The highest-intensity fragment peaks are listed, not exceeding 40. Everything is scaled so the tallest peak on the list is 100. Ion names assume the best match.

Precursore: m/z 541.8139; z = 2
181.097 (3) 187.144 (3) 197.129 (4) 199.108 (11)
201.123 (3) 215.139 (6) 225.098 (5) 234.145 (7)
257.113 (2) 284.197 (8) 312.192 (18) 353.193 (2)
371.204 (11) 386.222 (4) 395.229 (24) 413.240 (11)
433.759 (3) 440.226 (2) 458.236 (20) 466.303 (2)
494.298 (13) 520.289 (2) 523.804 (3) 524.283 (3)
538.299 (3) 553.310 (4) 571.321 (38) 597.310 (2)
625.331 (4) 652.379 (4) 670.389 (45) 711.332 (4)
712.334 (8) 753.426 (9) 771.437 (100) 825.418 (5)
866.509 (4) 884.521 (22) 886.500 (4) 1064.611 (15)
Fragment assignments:
- y2 +SK, 234.145
- y3 +H, 371.204
- y4 +S, 458.236
- y5 +L, 571.321
- y6 +V, 670.389
- y7 +T, 771.437
- y7++, 386.222
- y8 +L, 884.521
- b2 +[+27.9949]-VA, 199.108
- b3 +L, 312.192
- b4 +T, 413.240
- y3-H2O, 353.193
- y4-H2O, 440.226
- y5-H2O, 553.310
- y6-H2O, 652.379
- y7-H2O, 753.426
- y8-H2O, 866.509
- y8-H2O++, 433.759
- b2-H2O, 181.097
- b4-H2O, 395.229
- b5-H2O, 494.298
- a3, 284.197
- internal LT-CO, 187.144
- internal LT-H2O, 197.129
- internal TV, 201.123
- internal LT, 215.139
- internal SH, 225.098
Possible sequences:
- [+27.9949]-VALTVLSHSK (0.90)
Modified residues: formylation on the N-terminus | Formula: C48H83N13O15 | Monoisotopic mass: 1081.6132 Da | Matched intensity: 87% | Bond coverage: 7 of 9 | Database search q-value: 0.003 | Protein's organism: Saccharomyces cerevisiae | Observed mass: 1081.613 Da | Order taken from the database: V1-A2, S9-K10

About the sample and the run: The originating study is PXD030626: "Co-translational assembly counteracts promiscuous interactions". Species of origin: Saccharomyces cerevisiae. The study asks whether structural motifs in yeast nucleoporins drive co-translational assembly of nuclear pore subcomplexes. Quantitative mass spectrometry of StrepII-tagged Nsp1 pull-downs compared complex composition between Nup57 wild-type and Nup57 mutant strains (alpha-beta domain deletion and CCS1 chimeras with Nup82). Recorded for this sample: material: affinity pull-down eluate. Digestion was done with trypsin. MS used: Orbitrap Fusion Lumos. Multiply charged fragments may be listed at their singly charged m/z, since the data were charge-deconvoluted.